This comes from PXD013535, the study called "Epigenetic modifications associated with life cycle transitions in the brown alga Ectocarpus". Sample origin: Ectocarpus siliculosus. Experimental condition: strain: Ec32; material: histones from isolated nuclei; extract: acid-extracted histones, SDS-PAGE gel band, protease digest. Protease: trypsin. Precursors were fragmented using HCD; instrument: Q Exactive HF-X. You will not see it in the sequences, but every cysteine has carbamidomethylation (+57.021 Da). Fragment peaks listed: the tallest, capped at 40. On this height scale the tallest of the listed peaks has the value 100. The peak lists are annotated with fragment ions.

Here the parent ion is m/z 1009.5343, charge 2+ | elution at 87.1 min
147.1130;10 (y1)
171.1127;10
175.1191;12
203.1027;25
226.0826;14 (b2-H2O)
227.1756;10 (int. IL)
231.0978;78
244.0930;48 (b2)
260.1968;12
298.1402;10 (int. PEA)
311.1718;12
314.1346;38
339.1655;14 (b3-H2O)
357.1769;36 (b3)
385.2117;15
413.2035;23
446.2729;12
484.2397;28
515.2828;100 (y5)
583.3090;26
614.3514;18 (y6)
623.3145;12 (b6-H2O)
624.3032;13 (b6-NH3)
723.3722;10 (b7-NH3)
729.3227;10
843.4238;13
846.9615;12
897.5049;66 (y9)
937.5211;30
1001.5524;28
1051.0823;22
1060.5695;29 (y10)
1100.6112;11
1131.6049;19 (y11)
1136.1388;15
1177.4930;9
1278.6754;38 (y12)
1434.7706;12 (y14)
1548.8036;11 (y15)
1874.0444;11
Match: ENILNGVFAYPSVVPEAAK
P(correct): 99%
PTMs: none | Calculated monoisotopic mass: 2017.0520 Da | Mass error: +1.0 ppm | Source protein: Uncharacterized protein (Esi_0094_0056, D7G915) | Precursor neutral mass: 2017.054 Da | Order taken from the database: E1-N2, G6-V7, P11-V13, P15-A18